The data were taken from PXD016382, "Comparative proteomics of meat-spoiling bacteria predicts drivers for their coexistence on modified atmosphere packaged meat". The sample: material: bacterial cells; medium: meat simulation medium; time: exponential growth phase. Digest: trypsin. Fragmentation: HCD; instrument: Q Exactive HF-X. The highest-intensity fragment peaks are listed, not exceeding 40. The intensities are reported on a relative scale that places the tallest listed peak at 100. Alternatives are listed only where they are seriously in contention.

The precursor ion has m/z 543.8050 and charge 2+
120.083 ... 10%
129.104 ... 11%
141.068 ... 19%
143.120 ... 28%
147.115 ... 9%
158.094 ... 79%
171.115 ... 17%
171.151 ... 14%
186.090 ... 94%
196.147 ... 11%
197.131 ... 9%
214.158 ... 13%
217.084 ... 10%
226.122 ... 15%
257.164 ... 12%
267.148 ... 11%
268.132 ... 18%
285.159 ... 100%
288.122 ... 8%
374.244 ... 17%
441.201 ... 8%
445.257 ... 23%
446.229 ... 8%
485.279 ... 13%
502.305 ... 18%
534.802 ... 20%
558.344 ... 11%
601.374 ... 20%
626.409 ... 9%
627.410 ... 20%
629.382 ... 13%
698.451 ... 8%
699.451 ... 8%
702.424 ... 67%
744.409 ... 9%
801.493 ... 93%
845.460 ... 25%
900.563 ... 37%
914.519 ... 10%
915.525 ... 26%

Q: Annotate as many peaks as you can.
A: 158.094 y1-NH3; 214.158 a2; 288.122 internal TDA; 441.201 b4-NH3; 445.257 y4; 534.802 precursor-H2O 2+; 558.344 y5; 629.382 y6; 744.409 y7; 845.460 y8

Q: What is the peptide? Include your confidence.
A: QLTDAIGVNR
Est. probability: 99%
Another precursor seems to contribute: NAVVTVQNLK/2 at m/z 543.33, with 147.115 y1; 186.090 b2; 285.159 b3; 374.244 y3; 485.279 b5; 502.305 y4; 601.374 y5; 702.424 y6; 801.493 y7; 900.563 y8